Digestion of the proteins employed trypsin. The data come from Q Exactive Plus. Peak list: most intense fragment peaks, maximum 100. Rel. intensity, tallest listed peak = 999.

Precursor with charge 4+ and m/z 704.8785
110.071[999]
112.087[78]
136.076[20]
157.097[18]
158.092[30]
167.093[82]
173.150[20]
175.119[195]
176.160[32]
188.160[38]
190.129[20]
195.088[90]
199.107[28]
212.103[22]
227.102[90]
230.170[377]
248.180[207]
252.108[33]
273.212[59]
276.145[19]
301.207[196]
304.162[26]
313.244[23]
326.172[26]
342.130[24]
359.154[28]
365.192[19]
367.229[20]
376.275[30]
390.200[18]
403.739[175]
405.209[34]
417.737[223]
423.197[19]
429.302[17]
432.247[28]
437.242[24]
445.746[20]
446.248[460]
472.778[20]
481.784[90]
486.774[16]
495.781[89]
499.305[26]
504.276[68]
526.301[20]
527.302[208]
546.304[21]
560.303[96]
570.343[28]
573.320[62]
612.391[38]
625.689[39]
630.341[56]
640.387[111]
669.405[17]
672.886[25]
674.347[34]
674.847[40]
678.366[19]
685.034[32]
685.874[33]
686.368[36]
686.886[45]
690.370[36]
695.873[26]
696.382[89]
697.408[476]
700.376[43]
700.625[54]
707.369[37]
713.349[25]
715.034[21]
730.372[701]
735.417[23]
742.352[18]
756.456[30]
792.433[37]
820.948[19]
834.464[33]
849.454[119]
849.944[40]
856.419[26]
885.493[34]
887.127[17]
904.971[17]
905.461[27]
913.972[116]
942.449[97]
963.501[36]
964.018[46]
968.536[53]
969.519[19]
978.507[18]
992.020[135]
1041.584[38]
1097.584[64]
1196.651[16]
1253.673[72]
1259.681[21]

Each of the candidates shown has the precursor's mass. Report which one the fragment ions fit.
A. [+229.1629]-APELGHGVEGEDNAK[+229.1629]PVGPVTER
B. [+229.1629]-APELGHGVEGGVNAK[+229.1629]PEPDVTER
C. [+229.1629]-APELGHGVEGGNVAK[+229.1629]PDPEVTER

[+229.1629]-APELGHGVEGGNVAK[+229.1629]PDPEVTER, choice C. Matched b and y ions: 19 for A, 24 for B and 27 for C.

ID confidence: 99%
Fragment annotation: Imm-H = 110.071, Imm-R-NH3 = 112.087, int. GV = 157.097, y1-NH3 = 158.092, int. GH-CO = 167.093, y1 = 175.119, int. GH = 195.088, int. PE-CO = 199.107, int. PE = 227.102, intact tag = 230.170, int. GHG = 252.108, a1 = 273.212, b1 = 301.207, y2 = 304.162, int. PEV = 326.172, int. DPE = 342.130, int. LGHG = 365.192, y3 = 405.209, b6^2 = 417.737, int. HGVE = 423.197, int. AK[+229.1629] = 429.302, b7-H2O^2 = 437.242, b7^2 = 446.248, b8-H2O^2 = 486.774, b8^2 = 495.781, a3 = 499.305, y4 = 504.276, b3 = 527.302, b9^2 = 560.303, int. K[+229.1629]PD = 570.343, a4 = 612.391, b15^3 = 625.689, b4 = 640.387, b12^2 = 674.347, b12^2 M+1 = 674.847, y10^2 = 685.874, b17^3 = 696.382, b5 = 697.408, prec-H2O^4 = 700.376, prec-NH3^4 = 700.625, y18^3 = 707.369, y6-NH3 = 713.349, y6 = 730.372, y11^2 = 735.417, y12^2 = 792.433, y13^2 = 820.948, b6 = 834.464, y14^2 = 849.454, y15-H2O^2 = 904.971, y15-NH3^2 = 905.461, y15^2 = 913.972, y8 = 942.449, y16^2 = 963.501, y17^2 = 992.020